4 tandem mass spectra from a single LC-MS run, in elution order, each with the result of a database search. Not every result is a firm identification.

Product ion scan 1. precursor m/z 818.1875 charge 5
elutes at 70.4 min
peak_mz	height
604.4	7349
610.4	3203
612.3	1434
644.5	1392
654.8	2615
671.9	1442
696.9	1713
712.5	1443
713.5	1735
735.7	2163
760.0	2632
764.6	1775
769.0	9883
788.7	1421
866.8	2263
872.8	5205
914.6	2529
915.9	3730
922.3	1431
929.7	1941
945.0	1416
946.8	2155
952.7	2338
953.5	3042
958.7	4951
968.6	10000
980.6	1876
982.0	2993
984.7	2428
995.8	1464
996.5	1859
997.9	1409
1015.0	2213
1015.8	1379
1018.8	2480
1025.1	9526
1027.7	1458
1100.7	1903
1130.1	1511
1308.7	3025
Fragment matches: no assignments
What it could be: no reliable match

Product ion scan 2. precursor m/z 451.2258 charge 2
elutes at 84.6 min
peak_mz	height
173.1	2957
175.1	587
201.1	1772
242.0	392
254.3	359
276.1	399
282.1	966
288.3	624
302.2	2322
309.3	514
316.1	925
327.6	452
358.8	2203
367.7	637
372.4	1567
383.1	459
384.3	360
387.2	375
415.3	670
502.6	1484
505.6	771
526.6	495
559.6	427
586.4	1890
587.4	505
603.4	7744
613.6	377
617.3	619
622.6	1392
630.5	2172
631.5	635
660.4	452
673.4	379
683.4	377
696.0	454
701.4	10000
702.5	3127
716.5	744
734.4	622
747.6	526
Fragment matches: 701.4 (y7) | 702.5 (y7 isotope) | 173.1 (a2) | 630.5 (y6 or b7) | 201.1 (b2) | 316.1 (y6^2) | 175.1 (y1) | 683.4 (y7-18)
What it could be:
1. AEAAEGTPR, probability 70%
2. other, probability 30%

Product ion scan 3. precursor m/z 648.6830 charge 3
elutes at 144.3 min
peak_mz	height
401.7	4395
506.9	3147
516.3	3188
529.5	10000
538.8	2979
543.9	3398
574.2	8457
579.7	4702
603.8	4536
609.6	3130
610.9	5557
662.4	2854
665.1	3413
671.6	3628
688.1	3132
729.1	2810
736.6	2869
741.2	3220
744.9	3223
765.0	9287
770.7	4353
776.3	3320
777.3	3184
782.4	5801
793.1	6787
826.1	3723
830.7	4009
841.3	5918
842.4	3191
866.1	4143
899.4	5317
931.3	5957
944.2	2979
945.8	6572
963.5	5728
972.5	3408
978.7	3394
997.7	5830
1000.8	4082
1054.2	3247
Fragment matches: no assignments
What it could be: no peptide assigned

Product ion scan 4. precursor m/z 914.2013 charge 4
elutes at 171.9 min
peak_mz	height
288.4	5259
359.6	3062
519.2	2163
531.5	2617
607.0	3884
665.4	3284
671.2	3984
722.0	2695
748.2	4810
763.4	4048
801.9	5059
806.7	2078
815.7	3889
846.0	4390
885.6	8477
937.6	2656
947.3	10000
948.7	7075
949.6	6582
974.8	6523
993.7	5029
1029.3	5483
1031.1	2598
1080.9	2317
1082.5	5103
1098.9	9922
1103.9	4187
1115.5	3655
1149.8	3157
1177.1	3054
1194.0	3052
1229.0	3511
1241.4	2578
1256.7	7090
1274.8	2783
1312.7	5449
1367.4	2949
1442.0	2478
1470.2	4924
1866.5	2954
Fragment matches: no assignments
What it could be: unidentified

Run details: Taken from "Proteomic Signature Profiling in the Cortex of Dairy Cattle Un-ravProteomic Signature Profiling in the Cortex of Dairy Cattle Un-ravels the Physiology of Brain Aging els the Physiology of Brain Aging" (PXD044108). Organism of origin: Bos taurus. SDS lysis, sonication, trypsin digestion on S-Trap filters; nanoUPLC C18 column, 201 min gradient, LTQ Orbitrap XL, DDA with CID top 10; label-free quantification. Sample conditions: material: brain cortex; health: healthy; treatment: adult (7-12 years). Peptides were generated by digestion with trypsin. Fragmented using CID. Fragment m/z values are accurate only to about 0.5.